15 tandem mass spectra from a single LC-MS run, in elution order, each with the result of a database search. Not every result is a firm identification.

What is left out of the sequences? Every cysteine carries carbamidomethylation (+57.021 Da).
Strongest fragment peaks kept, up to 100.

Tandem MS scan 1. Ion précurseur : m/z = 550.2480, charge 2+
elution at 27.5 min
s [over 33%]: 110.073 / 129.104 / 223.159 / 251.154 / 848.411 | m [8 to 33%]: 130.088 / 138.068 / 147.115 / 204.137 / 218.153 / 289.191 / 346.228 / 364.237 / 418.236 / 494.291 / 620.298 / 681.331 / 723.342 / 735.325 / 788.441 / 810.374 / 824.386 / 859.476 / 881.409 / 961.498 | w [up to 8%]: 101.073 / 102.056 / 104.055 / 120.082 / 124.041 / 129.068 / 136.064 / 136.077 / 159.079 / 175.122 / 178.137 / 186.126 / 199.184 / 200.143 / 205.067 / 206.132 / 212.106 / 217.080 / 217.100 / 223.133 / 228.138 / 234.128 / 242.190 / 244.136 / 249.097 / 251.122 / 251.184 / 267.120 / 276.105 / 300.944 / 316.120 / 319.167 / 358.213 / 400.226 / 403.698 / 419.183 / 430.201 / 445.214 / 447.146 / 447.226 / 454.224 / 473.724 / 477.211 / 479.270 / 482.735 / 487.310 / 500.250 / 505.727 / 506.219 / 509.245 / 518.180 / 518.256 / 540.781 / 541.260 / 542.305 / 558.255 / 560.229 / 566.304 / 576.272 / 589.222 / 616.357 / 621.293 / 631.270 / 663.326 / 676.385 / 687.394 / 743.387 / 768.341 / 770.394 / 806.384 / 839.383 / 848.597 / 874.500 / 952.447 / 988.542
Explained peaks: y1 147.12, y2 204.14, y3 319.17, y4 447.23, y5 576.27, y6 723.34, y7 824.39, b2 129.07, b3 276.11, y1-H2O 129.10, y1-NH3 130.09, y2-H2O 186.13, y4-NH3 430.20, y5-H2O 558.26, y7-H2O 806.38, y7-H2O++ 403.70, y8-H2O++ 477.21, y9-H2O++ 505.73, b3-CH4SO 212.11, b5-H2O 506.22, a2 101.07, imm E 102.06, imm M 104.06, imm F 120.08
Best candidate: AGM[Oxidation]TFEQDGK
Posterior probability: 0.90
Looks chimeric with: HLIDSDEAAK, charge 2, m/z 549.78; its peaks: y2 218.15, b2 251.15, y3 289.19, b3 364.24, y4 418.24, b4 479.27, b5 566.30, y6 620.30, b6 681.33, y7 735.33, b7 810.37, y8 848.41, b8 881.41, b9 952.45, y9 961.50

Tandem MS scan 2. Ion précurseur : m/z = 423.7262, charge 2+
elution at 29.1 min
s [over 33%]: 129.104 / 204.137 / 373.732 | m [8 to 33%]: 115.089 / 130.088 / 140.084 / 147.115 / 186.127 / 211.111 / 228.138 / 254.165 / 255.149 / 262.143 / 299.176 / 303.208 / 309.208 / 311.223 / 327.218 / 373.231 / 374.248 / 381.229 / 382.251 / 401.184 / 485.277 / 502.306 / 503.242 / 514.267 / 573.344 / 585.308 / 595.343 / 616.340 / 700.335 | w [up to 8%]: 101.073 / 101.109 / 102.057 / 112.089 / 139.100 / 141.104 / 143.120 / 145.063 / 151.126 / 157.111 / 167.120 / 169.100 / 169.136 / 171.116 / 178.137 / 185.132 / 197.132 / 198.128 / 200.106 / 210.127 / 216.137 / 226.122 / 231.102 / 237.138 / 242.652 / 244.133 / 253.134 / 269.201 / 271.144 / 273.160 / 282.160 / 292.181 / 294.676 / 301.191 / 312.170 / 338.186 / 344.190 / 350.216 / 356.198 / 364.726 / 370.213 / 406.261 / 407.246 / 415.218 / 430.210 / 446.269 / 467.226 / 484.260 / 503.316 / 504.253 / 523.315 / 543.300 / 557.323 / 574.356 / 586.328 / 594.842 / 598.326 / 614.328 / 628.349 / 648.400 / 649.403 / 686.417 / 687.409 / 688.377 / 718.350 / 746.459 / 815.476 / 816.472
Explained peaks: y1 147.12, y2 262.14, y4 446.27, b3 401.18, b4 514.27, b5 585.31, b6 700.34, y1-H2O 129.10, y1-NH3 130.09, y2-H2O 244.13, a1 102.06, imm K 101.11, imm R-NH3 112.09
Best candidate: EDRLADK
Posterior probability: 0.85

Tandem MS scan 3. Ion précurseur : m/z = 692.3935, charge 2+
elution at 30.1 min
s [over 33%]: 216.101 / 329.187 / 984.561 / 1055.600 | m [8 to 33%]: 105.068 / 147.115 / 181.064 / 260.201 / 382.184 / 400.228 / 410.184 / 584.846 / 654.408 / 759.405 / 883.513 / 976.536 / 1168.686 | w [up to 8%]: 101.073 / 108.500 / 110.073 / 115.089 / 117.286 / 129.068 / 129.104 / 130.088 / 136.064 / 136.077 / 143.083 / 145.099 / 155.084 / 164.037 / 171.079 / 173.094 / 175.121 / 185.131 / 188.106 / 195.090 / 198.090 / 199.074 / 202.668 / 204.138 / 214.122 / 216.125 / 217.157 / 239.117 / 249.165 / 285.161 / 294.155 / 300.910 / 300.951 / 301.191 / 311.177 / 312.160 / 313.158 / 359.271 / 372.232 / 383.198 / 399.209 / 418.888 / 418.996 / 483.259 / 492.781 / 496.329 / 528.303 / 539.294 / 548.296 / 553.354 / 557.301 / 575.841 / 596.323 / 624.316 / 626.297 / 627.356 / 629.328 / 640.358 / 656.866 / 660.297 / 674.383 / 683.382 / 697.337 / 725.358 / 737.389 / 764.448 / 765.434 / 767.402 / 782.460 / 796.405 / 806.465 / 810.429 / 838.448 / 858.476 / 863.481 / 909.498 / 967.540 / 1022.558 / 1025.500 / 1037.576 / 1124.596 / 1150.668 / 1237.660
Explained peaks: y1 147.12, y2 260.20, y3 359.27, y4 496.33, y5 553.35, y6 654.41, y7 782.46, y8 883.51, y9 984.56, y9++ 492.78, y10 1055.60, y10++ 528.30, y11 1168.69, y11++ 584.85, b2 216.10, b3 329.19, b4 400.23, b12 1237.66, y1-H2O 129.10, y1-NH3 130.09, y7-H2O 764.45, y7-NH3 765.43, y9-NH3 967.54, y11-H2O 1150.67, y11-H2O++ 575.84, y12-NH3++ 640.36, b2-H2O 198.09, b2-NH3 199.07, b3-H2O 311.18, b3-NH3 312.16, b4-NH3 383.20, b5-H2O 483.26, a2 188.11, a3 301.19, a4 372.23, p-H2O++ 683.38, int(AT-CO) 145.10, int(AT-H2O) 155.08, int(AT) 173.09, int(LA) 185.13, int(GH) 195.09, imm Q 101.07, imm H 110.07
Best candidate: SQLATTQTGHVIK
Posterior probability: 0.99

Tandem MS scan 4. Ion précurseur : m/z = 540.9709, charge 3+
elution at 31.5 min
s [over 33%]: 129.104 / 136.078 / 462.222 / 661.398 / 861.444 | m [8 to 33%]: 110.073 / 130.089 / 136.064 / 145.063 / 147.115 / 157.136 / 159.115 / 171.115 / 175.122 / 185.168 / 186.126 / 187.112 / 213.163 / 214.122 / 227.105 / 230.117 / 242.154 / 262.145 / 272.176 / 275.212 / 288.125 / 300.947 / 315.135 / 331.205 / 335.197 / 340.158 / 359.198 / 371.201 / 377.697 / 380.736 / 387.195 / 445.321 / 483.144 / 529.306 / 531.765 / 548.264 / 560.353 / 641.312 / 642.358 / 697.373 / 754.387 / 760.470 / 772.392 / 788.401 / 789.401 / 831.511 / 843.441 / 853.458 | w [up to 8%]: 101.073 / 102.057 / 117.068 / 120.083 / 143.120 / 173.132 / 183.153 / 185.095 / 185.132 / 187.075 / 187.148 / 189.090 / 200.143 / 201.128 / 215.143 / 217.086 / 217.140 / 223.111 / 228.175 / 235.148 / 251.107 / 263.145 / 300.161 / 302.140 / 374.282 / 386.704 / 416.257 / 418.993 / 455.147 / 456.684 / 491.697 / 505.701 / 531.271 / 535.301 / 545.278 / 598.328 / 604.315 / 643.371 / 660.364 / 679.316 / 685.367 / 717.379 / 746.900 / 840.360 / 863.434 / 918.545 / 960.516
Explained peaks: y1 147.12, y2 275.21, y3 374.28, y4 445.32, y5 560.35, y6 661.40, y6++ 331.21, y7 760.47, y7++ 380.74, y8 831.51, y8++ 416.26, y9 918.55, y12++ 604.32, y14++ 697.37, b2 228.18, b5 529.31, b9 861.44, b10 960.52, y1-H2O 129.10, y1-NH3 130.09, b6-H2O 598.33, b6-NH3++ 300.16, b7-H2O 685.37, b8-H2O 772.39, b8-H2O++ 386.70, b8-NH3++ 387.20, b9-H2O 843.44, p-NH3+++ 535.30, int(TDA) 288.13, int(SVD) 302.14, int(SAVT) 359.20
Best candidate: KVSVDSSSAVTDAVKK
Posterior probability: 0.99

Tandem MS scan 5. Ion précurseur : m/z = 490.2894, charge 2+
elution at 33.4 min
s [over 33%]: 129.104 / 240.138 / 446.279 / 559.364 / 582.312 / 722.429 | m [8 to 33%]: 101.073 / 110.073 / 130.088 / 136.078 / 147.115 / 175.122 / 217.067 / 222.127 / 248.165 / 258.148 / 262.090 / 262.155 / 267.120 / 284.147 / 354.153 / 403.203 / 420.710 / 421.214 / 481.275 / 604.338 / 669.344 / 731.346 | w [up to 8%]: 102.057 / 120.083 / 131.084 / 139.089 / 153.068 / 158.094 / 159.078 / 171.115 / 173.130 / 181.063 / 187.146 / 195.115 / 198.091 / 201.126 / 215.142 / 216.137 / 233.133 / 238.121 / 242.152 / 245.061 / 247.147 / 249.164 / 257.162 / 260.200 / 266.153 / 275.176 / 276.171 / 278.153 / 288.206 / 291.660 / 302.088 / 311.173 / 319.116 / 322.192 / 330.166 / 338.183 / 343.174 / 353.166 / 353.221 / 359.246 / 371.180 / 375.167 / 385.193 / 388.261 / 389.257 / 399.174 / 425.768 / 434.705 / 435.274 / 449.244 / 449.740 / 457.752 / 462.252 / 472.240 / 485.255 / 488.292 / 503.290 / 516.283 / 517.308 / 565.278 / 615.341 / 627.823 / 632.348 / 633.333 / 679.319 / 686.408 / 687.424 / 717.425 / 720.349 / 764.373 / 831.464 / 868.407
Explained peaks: y1 175.12, y2 288.21, y3 359.25, y4 446.28, y5 559.36, y6 722.43, y7++ 425.77, b2 258.15, b3 421.21, b5++ 311.17, y1-NH3 158.09, b2-H2O 240.14, b3-H2O 403.20, a1 102.06, imm Y 136.08
Best candidate: EKYISALR
Posterior probability: 0.99
Looks chimeric with: M[Oxidation]NLTDLQK, charge 2, m/z 489.76; its peaks: y1 147.12, b2 262.09, y2 275.18, y3 388.26, y4 503.29, y5 604.34, y6 717.43, y7 831.46

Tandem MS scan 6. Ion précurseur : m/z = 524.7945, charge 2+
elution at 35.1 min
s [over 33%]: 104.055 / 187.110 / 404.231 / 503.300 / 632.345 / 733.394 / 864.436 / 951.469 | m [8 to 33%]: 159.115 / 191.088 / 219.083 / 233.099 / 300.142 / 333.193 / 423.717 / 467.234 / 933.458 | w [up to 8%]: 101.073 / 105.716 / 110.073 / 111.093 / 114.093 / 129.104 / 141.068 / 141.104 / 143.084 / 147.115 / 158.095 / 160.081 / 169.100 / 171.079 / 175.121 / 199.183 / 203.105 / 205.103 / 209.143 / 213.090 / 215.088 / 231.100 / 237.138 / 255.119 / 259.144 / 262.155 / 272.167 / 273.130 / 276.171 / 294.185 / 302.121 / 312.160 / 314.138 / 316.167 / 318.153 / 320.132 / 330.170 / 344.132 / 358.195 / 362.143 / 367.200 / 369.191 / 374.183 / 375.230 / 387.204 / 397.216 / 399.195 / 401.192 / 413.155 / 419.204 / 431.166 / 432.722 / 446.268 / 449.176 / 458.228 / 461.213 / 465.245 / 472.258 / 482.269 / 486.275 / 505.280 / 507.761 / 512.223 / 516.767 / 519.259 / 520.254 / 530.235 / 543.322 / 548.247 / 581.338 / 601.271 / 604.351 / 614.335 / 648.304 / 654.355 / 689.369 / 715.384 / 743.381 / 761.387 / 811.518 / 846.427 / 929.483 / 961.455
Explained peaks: y1 175.12, y2 262.16, y5 505.28, y6 604.35, b2 231.10, y1-NH3 158.10, b2-H2O 213.09, b3-H2O 314.14, a2 203.11
Best candidate: ETTIVGVSSR
Posterior probability: 0.90
Looks chimeric with: VSMTEVAGTR, charge 2, m/z 525.77; its peaks: b2 187.11, y2 276.17, b3 318.15, y3 333.19, y4 404.23, b4 419.20, y5 503.30, b5 548.25, y6 632.35, y7 733.39, y8 864.44, y9 951.47

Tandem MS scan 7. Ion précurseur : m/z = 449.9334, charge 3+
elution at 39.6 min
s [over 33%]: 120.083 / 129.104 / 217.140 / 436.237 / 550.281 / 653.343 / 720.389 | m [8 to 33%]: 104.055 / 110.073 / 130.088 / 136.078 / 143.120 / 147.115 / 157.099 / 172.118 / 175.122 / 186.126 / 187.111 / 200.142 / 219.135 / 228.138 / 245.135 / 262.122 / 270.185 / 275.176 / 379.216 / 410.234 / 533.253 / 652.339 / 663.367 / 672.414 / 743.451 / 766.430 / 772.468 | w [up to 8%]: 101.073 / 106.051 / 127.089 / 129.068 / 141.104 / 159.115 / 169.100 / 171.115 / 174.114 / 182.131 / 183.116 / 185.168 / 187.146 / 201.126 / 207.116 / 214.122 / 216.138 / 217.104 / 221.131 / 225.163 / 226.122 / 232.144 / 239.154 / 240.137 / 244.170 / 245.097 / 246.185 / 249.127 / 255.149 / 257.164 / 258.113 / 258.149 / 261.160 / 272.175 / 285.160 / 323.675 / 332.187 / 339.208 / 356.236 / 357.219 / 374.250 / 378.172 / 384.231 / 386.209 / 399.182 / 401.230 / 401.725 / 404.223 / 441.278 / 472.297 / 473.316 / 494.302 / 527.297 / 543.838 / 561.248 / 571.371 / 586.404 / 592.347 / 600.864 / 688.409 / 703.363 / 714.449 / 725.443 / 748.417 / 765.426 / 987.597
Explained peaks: y1 147.12, y2 246.19, y4 473.32, y5 586.40, y7 772.47, y9 987.60, y9++ 494.30, y10++ 543.84, y11++ 600.86, b2 262.12, y1-H2O 129.10, y1-NH3 130.09, y3-H2O 356.24, y3-NH3 357.22, y11-NH3++ 592.35, b2-NH3 245.10, imm Q 101.07, imm F 120.08
Best candidate: FNVSKGEIVQVK
Posterior probability: 0.90

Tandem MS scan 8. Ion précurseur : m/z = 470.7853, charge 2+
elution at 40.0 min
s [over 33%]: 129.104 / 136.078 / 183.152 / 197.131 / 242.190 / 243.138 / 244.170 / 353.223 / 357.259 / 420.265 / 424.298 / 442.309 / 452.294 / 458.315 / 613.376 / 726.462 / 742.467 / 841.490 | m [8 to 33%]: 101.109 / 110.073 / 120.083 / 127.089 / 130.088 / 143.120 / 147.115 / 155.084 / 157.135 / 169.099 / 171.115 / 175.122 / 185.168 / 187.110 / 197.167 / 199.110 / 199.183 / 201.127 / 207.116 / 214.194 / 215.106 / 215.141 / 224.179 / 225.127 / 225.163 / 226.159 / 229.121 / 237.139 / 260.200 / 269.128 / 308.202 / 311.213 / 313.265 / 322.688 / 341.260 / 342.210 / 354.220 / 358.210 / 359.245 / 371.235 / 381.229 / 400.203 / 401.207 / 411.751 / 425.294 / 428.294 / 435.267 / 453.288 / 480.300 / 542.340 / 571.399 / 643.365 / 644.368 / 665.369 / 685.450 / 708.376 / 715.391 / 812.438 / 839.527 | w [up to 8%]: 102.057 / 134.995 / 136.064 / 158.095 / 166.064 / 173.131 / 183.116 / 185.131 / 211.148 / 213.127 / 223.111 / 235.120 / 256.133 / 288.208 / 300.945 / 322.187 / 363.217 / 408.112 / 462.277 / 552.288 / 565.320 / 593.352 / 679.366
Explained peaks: y1 147.12, y2 260.20, y3 357.26, y4 428.29, y5 542.34, y6 613.38, y7 726.46, y8 841.49, b2 215.11, y1-H2O 129.10, y1-NH3 130.09, y2-H2O 242.19, a2 187.11, imm K 101.11
Best candidate: VDLANAPIK
Posterior probability: 0.90

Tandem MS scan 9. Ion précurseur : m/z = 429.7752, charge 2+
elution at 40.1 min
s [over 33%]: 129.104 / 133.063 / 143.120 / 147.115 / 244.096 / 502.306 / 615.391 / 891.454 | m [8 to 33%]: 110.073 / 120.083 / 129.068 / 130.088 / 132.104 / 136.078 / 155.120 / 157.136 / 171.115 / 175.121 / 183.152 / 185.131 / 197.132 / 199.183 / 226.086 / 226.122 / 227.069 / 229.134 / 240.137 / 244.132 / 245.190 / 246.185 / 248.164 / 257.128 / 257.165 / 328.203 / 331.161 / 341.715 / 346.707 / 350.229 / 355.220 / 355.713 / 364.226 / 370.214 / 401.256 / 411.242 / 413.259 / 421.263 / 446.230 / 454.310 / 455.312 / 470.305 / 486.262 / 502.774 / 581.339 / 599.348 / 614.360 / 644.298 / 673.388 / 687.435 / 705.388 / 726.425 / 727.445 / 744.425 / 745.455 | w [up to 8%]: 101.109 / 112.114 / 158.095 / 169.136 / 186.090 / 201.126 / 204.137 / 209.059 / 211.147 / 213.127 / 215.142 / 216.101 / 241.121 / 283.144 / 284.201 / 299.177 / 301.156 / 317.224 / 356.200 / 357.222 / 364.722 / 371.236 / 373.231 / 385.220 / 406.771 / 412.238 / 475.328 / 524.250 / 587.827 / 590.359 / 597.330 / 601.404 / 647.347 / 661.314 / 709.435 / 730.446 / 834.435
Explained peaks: y1 132.10, y2 245.19, y5 601.40, y6 730.45, b3 371.24, b4 486.26, b5 614.36, b6 727.45, b6++ 364.23, y4-H2O 470.31, b2-H2O 240.14, b2-NH3 241.12, b5-NH3 597.33, b6-H2O 709.44, b6-H2O++ 355.22, b6-NH3++ 355.71, a1 101.11, p-NH3++ 421.26
Best candidate: KELDKLI
Posterior probability: 0.80
Close rivals: KELDKIL, probability 0.10
Leucine and isoleucine cannot be told apart here.
Looks chimeric with: IGILGEDDKVTK, charge 3, m/z 429.92; its peaks: y1 147.12, b2 171.12, y2 248.16, b3 284.20, b5 454.31, y4 475.33, y5 590.36, y6 705.39, y7 834.44, y8 891.45

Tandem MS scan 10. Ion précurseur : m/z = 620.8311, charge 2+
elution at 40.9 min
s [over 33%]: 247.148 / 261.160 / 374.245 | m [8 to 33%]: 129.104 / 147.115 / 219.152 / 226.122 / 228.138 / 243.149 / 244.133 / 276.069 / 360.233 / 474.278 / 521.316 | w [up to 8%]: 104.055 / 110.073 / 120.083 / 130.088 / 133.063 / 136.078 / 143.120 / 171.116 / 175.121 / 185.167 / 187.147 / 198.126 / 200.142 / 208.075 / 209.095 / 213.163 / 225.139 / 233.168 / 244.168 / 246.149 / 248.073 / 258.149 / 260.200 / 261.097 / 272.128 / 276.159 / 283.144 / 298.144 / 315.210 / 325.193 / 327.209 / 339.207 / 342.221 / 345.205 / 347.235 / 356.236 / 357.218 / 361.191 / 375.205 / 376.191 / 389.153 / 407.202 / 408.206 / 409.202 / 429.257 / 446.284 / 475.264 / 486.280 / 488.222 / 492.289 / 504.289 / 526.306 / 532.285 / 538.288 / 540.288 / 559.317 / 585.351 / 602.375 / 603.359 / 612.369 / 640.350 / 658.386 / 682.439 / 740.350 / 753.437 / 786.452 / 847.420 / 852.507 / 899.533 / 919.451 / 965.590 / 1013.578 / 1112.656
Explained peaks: y1 147.12, y2 244.17, y3 315.21, y4 429.26, y5 526.31, y6 640.35, y7 753.44, y8 852.51, y9 965.59, b2 276.07, b3 389.15, b4 488.22, y1-H2O 129.10, y1-NH3 130.09, a2 248.07
Best candidate: DCLVINPNAPK
Posterior probability: 0.90
Looks chimeric with: KVNIQVPDSIK, charge 2, m/z 620.88; its peaks: y2 260.20, b3 342.22, y3 347.24, y5 559.32, y6 658.39, b6 682.44, y7 786.45, y8 899.53, y9 1013.58

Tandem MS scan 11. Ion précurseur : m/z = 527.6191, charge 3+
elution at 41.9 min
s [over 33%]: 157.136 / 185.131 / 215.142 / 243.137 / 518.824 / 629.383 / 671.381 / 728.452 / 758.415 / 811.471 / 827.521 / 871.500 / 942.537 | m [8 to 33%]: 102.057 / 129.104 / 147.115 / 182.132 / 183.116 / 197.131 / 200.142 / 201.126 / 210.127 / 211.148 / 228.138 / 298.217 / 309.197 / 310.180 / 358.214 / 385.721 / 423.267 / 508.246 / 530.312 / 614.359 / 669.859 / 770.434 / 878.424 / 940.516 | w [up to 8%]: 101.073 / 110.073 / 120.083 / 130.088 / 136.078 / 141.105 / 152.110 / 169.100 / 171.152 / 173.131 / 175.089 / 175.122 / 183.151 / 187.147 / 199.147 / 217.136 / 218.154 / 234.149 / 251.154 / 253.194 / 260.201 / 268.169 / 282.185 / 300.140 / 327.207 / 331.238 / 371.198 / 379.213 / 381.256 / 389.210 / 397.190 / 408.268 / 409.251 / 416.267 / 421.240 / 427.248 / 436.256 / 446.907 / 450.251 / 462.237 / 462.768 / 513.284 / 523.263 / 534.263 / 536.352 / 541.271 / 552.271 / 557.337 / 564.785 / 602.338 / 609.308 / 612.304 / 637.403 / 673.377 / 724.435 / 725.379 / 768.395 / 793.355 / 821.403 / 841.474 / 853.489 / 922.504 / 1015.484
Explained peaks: y1 175.12, y3 379.21, y4 450.25, y8 821.40, y9 878.42, y10 1015.48, y10++ 508.25, y11++ 564.79, y13++ 669.86, y13+++ 446.91, b2 243.14, y14-H2O++ 725.38, a2 215.14, imm Q 101.07, imm E 102.06, imm H 110.07, imm F 120.08
Best candidate: IEPLLHGGGQEAGFR
Posterior probability: 0.99
Looks chimeric with: IALSGGPELAK, charge 2, m/z 528.32; its peaks: y1 147.12, b2 185.13, y2 218.15, b3 298.22, y3 331.24, y5 557.34, y6 614.36, y7 671.38, y8 758.42, y9 871.50, y10 942.54

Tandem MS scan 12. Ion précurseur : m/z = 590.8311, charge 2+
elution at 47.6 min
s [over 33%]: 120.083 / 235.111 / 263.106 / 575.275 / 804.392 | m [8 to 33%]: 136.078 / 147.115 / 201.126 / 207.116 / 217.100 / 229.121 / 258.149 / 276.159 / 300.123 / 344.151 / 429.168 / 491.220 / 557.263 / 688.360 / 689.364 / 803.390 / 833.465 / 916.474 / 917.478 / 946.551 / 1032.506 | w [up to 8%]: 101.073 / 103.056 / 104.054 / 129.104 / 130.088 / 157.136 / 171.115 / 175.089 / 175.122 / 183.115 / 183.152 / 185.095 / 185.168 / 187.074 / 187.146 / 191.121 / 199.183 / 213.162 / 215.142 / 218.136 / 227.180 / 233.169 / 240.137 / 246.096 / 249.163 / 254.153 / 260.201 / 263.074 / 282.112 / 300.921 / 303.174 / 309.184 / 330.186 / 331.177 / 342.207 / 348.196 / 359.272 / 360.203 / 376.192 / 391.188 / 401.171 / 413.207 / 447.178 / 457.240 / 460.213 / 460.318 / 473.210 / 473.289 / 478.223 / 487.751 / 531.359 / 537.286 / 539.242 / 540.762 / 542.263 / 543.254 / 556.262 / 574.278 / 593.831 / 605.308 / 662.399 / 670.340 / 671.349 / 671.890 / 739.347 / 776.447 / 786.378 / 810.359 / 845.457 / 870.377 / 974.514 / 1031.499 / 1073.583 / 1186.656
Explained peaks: y1 147.12, y2 260.20, y3 359.27, y4 460.32, y5 531.36, y6 662.40, y7 776.45, y8 833.47, y9 946.55, b2 235.11, b3 348.20, y1-H2O 129.10, y1-NH3 130.09, b2-H2O 217.10, b3-H2O 330.19, b8-H2O 804.39, a2 207.12, imm M 104.05, imm Y 136.08
Best candidate: AYIGNMATVIK
Posterior probability: 0.99
Looks chimeric with: FDIDIPSDEK, charge 2, m/z 589.79; its peaks: b2 263.11, y2 276.16, b3 376.19, y3 391.19, y4 478.22, b4 491.22, y5 575.28, y6 688.36, y7 803.39, y8 916.47, y9 1031.50

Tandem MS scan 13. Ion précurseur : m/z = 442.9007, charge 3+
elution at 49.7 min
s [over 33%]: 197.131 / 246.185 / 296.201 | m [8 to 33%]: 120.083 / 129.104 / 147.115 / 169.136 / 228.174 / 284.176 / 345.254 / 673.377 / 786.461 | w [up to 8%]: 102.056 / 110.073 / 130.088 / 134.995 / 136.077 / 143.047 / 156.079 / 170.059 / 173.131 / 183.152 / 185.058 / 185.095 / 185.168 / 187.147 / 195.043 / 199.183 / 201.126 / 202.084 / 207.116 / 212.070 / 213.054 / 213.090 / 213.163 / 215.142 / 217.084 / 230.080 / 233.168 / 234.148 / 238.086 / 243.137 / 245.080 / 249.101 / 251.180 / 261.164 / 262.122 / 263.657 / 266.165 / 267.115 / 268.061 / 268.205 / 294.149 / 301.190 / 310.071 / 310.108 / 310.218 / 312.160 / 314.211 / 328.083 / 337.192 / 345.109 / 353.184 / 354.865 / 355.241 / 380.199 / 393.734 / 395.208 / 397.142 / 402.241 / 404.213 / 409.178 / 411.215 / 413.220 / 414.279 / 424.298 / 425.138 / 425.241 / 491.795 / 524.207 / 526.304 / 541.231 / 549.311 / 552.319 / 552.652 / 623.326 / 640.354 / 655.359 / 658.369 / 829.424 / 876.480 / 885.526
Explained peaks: y1 147.12, y2 284.18, y3 413.22, y3++ 207.12, y4 526.30, y4++ 263.66, y5 673.38, y5++ 337.19, y6 786.46, y6++ 393.73, y7 885.53, y8++ 491.80, y9++ 549.31, b2 230.08, b3 345.11, b5 541.23, y1-H2O 129.10, y1-NH3 130.09, y2-H2O 266.17, y3-H2O 395.21, y5-H2O 655.36, b2-H2O 212.07, b2-NH3 213.05, b3-NH3 328.08, b4-NH3 425.14, b5-NH3 524.21, a2 202.08, int(PVL) 310.22, int(DPV) 312.16, int(LEH) 380.20, imm E 102.06, imm H 110.07, imm F 120.08
Best candidate: DNDPVLFLEHK
Posterior probability: 0.99

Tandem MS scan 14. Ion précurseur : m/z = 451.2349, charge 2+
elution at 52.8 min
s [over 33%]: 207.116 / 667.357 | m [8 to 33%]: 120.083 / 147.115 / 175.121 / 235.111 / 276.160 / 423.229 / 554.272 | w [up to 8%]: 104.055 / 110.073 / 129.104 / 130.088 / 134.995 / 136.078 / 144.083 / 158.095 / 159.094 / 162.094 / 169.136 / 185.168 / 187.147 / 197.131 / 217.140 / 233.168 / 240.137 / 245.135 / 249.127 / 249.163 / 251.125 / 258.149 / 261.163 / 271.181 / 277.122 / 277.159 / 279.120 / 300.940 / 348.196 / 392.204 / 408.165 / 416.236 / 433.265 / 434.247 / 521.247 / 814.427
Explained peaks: y1 147.12, y2 276.16, y3 423.23, y4 554.27, y5 667.36, y6 814.43, b2 235.11, b3 348.20, y1-H2O 129.10, y1-NH3 130.09, y2-H2O 258.15, a2 207.12, int(LM-CO) 217.14, int(FL-CO) 233.17, int(LM) 245.14, int(FE-CO) 249.13, int(MF-CO) 251.13, int(FL) 261.16, int(FE) 277.12, int(MF) 279.12, int(FLM) 392.20, int(MFE) 408.17, int(LMFE) 521.25, imm M 104.06, imm F 120.08
Best candidate: SFLMFEK
Posterior probability: 0.99

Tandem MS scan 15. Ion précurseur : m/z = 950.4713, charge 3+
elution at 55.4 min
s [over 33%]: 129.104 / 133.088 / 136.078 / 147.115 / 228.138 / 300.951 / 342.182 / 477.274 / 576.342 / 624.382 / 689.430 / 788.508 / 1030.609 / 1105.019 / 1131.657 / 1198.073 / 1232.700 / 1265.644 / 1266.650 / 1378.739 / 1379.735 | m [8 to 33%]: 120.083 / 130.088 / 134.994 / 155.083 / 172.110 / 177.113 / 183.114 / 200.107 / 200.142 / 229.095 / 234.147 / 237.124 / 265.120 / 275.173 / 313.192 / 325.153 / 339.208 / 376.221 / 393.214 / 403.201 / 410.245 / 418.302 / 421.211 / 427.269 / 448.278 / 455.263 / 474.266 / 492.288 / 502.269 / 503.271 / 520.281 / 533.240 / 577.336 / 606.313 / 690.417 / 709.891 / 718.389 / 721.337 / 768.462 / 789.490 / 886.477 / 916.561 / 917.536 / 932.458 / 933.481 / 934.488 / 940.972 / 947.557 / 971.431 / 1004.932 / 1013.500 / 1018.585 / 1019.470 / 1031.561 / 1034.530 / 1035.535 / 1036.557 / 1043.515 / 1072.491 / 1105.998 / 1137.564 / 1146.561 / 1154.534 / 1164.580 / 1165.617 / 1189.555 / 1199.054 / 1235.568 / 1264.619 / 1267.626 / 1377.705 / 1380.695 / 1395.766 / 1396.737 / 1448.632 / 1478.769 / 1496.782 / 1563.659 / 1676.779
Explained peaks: y1 147.12, y5 606.31, y6 721.34, y8 971.43, y9 1072.49, y12 1448.63, y13 1563.66, y14 1676.78, y19++ 1105.02, y20++ 1154.53, y21++ 1198.07, b2 228.14, b3 342.18, b4 455.26, y1-H2O 129.10, y1-NH3 130.09, y4-NH3 474.27, y21-NH3++ 1189.56, b3-NH3 325.15, b22-NH3++ 1235.57, a2 200.14, a4 427.27, imm F 120.08, imm Y 136.08
Best candidate: LNNISVGDNFVLDNVYTSYDDKTDK
Posterior probability: 0.99

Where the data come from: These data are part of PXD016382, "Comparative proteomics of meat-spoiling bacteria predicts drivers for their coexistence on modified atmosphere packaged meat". Experimental condition: material: bacterial cells; medium: meat simulation medium; time: exponential growth phase. Cleaved with trypsin. Peptides were fragmented with HCD and the spectra were recorded on Q Exactive HF-X.